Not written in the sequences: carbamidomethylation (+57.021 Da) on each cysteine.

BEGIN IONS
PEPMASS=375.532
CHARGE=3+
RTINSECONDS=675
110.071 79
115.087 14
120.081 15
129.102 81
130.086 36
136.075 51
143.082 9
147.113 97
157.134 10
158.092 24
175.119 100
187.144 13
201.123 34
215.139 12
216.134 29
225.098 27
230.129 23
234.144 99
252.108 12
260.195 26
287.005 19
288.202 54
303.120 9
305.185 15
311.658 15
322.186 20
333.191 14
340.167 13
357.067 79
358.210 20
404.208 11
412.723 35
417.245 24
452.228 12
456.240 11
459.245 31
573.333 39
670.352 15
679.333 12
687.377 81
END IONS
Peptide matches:
* VNSHNGVELR 99%
Calculated mass: 1123.5734 Da
Share of listed intensity explained: 36%
Bonds covered: 7 of 9
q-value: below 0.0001
Precursor neutral mass: 1123.574 Da
Peaks accounted for: imm H = 110.071, y1-NH3 = 158.092, y1 = 175.119, y2 = 288.202, y7-NH3(2+) = 404.208, y7(2+) = 412.723, y3 = 417.245, y8(2+) = 456.240, y5 = 573.333, y6-NH3 = 670.352, y6 = 687.377

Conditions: Digestion was done with trypsin. Fragment spectra were generated by HCD and measured on Q Exactive.